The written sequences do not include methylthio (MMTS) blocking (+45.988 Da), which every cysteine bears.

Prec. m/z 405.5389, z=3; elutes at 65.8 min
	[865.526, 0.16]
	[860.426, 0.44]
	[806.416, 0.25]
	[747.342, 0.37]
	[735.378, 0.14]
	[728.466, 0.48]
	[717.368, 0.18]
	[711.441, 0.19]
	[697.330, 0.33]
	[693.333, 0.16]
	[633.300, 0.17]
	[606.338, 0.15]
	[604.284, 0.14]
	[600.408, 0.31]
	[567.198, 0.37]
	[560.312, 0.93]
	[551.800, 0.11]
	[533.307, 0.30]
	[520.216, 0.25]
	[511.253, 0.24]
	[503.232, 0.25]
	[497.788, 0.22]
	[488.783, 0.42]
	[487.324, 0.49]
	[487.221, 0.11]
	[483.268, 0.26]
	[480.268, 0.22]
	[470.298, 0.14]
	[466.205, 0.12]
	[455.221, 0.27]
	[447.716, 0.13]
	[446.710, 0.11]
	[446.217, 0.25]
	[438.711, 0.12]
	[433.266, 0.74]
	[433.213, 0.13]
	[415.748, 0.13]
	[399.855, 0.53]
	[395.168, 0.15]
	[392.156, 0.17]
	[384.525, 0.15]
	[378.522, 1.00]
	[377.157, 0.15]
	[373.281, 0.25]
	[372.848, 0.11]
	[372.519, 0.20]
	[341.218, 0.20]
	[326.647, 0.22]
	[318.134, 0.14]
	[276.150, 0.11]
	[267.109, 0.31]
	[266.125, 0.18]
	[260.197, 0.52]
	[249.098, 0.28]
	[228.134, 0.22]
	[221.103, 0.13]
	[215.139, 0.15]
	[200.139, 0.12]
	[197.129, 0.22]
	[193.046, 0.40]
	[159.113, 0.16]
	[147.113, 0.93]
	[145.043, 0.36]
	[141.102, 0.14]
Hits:
- CAEHQINLIK, 99%
Molecular formula: C51H87N15O15S2; Theoretical neutral mass: 1213.5947 Da; Error: +0.1 ppm; Protein match: Small ribosomal subunit protein eS12 (Rps12, P63323); Protein positions: 69-78; Taxon: Mus musculus; Measured neutral mass: 1213.595 Da; Peptide ends: one end was not made by the enzyme; Order not fixed by the main ion series: none
Fragment ions: [(147.11, "y1"), (260.20, "y2"), (373.28, "y3"), (487.32, "y4"), (600.41, "y5"), (728.47, "y6"), (865.53, "y7"), (433.27, "y7^2"), (497.79, "y8^2"), (533.31, "y9^2"), (470.30, "y4-NH3"), (711.44, "y6-NH3"), (488.78, "y8-H2O^2"), (193.05, "a2"), (341.22, "internal INL"), (377.16, "internal EHQ-H2O"), (395.17, "internal EHQ"), (466.21, "internal AEHQ")]

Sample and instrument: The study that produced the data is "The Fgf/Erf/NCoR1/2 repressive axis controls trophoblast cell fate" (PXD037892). The sample is from Mus musculus. Recorded for this sample: strain: TSGFP trophoblast stem cell line; material: trophoblast stem cells; genotype: Tbl1x-3xFlag overexpression; treatment: PD0325901; dose: 3 µM; extract: anti-FLAG co-immunoprecipitation of nuclear extract, on-bead digest; method: Orbitrap Fusion Lumos. Proteolytic enzyme: trypsin. For these spectra the fragmentation method was HCD.